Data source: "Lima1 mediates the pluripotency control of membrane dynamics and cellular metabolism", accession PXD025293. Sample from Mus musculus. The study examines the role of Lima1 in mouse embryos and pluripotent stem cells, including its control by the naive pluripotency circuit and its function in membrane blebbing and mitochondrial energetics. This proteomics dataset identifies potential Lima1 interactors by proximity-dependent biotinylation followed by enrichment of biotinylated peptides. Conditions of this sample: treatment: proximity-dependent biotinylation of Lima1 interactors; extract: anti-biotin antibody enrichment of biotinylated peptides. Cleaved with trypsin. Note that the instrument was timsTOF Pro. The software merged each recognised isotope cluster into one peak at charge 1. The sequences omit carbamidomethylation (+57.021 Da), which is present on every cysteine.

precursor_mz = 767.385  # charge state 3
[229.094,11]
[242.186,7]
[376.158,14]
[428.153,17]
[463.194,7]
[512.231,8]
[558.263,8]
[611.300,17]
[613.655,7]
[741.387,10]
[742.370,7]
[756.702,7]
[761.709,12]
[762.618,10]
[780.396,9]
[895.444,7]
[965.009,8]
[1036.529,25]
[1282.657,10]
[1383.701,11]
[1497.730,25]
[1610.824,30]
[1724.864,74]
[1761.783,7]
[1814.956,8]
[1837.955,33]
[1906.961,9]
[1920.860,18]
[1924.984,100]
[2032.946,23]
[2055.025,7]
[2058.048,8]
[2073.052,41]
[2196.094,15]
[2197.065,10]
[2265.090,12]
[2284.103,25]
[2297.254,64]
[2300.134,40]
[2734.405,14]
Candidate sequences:
1) NNFSLNLNTNHGHILVDYSK (99%)
Modifications: none; Bond coverage: 10 of 19; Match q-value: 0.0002; Order not fixed by the main ion series: N10-L15, D17-K20
Annotated peaks:
[229.094,11] b2
[242.186,7] ?
[376.158,14] b3
[428.153,17] ?
[463.194,7] b4
[512.231,8] y4
[558.263,8] b5-H2O
[611.300,17] y5
[613.655,7] ?
[741.387,10] ?
[742.370,7] ?
[756.702,7] ?
[761.709,12] precursor-NH3+++
[762.618,10] ?
[780.396,9] ?
[895.444,7] ?
[965.009,8] ?
[1036.529,25] y18++
[1282.657,10] y11
[1383.701,11] y12
[1497.730,25] y13
[1610.824,30] y14
[1724.864,74] y15
[1761.783,7] ?
[1814.956,8] ?
[1837.955,33] y16
[1906.961,9] y17-H2O
[1920.860,18] ?
[1924.984,100] y17
[2032.946,23] ?
[2055.025,7] y18-NH3
[2058.048,8] ?
[2073.052,41] ?
[2196.094,15] ?
[2197.065,10] ?
[2265.090,12] ?
[2284.103,25] ?
[2297.254,64] ?
[2300.134,40] precursor
[2734.405,14] ?